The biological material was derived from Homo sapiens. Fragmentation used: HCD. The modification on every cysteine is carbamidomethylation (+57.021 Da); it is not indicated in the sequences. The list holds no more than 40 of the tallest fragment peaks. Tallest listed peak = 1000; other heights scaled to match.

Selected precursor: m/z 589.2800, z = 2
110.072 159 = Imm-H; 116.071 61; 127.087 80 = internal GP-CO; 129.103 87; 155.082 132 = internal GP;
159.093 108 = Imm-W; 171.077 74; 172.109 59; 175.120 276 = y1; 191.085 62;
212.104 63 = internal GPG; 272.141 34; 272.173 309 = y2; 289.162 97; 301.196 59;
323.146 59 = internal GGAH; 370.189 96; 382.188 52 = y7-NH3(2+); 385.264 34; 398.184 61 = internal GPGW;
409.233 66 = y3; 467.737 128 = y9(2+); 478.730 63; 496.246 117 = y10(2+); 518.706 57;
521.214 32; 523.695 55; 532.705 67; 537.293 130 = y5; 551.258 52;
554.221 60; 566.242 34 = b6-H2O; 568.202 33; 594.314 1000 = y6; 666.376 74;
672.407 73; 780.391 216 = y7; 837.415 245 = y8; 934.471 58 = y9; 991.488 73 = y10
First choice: GEGPGWGGAHPR, firm, 99%
Chemical formula: C51H72N18O15
Theoretical neutral mass: 1176.5425 Da
Mass error: +2.5 ppm
Bond coverage: 9 of 11
Species: Homo sapiens
Observed mass: 1176.545 Da